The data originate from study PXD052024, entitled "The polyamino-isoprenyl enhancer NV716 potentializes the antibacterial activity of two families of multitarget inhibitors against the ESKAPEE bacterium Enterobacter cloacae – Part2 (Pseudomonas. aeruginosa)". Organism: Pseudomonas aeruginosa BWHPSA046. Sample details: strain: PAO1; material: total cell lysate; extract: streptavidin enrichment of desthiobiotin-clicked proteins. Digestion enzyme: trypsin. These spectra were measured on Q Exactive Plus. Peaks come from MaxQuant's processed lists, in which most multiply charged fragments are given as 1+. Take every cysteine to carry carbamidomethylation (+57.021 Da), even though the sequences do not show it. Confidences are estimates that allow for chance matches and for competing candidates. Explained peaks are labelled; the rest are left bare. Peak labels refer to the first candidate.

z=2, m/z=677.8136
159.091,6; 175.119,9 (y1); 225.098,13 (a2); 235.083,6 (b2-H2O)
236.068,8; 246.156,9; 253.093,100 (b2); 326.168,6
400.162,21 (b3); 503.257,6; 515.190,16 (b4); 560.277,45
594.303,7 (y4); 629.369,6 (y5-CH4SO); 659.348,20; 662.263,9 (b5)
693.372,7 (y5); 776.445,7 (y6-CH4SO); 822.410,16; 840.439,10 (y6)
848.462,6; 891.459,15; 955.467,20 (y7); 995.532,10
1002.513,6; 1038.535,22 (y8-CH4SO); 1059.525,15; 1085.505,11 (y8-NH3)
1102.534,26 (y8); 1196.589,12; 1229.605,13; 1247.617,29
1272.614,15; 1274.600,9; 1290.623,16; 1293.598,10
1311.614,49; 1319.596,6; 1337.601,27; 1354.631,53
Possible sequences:
* DHFDFVTK(+43.01)M(+15.99)R, probability 90%
Modifications: carbamylation on K8 and oxidation on M9 | Formula: C59H87N17O18S | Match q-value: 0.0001 | From protein: Arginine deiminase (arcA, P13981) | Neutral mass: 1353.613 Da | Order not fixed by the main ion series: D1-H2, T7-M9